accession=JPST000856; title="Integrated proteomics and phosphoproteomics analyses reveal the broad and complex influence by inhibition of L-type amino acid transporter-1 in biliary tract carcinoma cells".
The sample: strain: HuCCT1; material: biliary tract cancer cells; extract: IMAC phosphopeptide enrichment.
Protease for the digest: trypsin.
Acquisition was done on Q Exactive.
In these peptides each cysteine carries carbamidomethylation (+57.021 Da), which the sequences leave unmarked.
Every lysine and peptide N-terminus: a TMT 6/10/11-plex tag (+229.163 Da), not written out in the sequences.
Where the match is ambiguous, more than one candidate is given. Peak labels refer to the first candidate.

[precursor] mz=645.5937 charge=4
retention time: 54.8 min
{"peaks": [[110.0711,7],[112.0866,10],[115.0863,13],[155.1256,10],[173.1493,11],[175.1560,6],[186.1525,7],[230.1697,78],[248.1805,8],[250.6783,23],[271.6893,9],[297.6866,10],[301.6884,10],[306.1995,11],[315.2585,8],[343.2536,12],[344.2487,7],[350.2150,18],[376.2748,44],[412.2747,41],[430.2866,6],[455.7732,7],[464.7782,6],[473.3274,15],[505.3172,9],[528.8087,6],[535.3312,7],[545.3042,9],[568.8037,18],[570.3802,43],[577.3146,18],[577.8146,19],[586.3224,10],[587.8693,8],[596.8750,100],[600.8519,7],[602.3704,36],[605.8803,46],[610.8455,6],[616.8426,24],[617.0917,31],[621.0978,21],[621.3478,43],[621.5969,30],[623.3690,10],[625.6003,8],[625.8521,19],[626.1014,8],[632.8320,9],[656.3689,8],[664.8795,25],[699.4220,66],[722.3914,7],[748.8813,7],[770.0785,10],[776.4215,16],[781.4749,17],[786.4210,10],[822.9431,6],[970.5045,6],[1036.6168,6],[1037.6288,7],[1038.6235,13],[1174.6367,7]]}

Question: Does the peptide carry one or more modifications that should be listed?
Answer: Yes, report phosphorylation on S3.

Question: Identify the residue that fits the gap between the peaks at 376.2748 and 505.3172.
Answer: Measured gap 129.0424 versus residue mass 129.0426: a match to glutamate (E).

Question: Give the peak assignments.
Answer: y1 = 376.27, y2 = 505.32, y3 = 602.37, y3++ = 301.69, y4 = 699.42, y4++ = 350.22, y7++ = 535.33, y8++ = 600.85, y9++ = 664.88, y10++ = 722.39, y11++ = 786.42, b2++ = 271.69, y9-NH3++ = 656.37, y15-H3PO4++ = 970.50, b3-H3PO4++ = 306.20, b6-H3PO4++ = 455.77, b8-H3PO4++ = 577.31, precursor-H3PO4++++ = 621.10, imm(R-NH3) = 112.09, cleaved tag = 230.17, b8-H3PO4++ iso1 = 577.81, precursor-H3PO4++++ iso1 = 621.35, precursor-H3PO4++++ iso2 = 621.60

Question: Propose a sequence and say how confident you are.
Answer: RRS[Phospho]LGEQDQMTLRPPEK
Assignment confidence: very strong